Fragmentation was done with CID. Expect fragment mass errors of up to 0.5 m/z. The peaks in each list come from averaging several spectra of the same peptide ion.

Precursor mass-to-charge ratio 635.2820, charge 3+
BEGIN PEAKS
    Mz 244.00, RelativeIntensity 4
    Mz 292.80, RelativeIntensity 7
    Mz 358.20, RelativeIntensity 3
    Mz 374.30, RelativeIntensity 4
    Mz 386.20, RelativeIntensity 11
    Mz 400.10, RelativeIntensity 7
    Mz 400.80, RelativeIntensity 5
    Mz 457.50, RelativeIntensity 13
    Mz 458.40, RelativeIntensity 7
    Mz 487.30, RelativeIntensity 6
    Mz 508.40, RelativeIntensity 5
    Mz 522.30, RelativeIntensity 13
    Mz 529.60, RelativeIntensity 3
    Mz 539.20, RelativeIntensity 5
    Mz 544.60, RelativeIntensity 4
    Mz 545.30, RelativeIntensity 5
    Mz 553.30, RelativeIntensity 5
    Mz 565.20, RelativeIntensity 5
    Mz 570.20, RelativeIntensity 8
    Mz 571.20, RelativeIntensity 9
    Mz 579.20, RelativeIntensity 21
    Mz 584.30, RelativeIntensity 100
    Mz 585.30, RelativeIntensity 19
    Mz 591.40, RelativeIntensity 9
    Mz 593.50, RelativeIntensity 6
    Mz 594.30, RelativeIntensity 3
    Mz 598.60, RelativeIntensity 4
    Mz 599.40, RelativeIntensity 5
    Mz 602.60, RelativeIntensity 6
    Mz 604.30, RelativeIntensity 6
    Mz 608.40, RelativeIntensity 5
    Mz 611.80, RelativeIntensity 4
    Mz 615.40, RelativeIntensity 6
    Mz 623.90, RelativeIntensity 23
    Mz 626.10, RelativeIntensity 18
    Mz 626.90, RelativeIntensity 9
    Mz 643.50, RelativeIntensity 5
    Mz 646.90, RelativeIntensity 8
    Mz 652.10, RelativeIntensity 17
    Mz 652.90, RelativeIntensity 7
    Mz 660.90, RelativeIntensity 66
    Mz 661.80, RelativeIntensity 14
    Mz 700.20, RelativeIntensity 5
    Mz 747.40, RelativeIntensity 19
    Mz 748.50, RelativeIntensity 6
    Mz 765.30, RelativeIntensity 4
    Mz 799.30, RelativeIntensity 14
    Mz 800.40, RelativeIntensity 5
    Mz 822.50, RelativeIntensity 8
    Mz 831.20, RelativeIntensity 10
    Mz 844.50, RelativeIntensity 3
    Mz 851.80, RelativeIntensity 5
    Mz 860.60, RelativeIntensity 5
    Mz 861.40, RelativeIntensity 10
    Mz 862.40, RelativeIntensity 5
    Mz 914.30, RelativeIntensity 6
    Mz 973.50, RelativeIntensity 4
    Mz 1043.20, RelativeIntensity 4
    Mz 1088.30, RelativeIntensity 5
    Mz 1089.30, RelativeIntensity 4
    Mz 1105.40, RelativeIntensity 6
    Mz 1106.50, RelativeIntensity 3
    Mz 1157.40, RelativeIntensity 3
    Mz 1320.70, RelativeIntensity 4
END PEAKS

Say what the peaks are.
ion	m/z
y3	358.20
y4	487.30
y5	584.30
y5²⁺	292.80
y6	747.40
y6²⁺	374.30
y7	861.40
y9	1105.40
y9²⁺	553.30
y14²⁺	860.60
b6	700.20
b7	799.30
b8	914.30
b8²⁺	457.50
b9²⁺	522.30
b10	1157.40
b10²⁺	579.20
b11	1320.70
b11²⁺	660.90
b14²⁺	831.20
y5 iso1	585.30
y6 iso1	748.50
b7 iso1	800.40
y7 iso1	862.40
y9 iso1	1106.50

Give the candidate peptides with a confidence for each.
LAC[Carbamidomethyl]HM[Oxidation]AVDENYPENPK, 99%

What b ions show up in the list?
b6, b7, b8, b9, b10, b11 and b14.

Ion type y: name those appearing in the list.
y3, y4, y5, y6, y7, y9 and y14.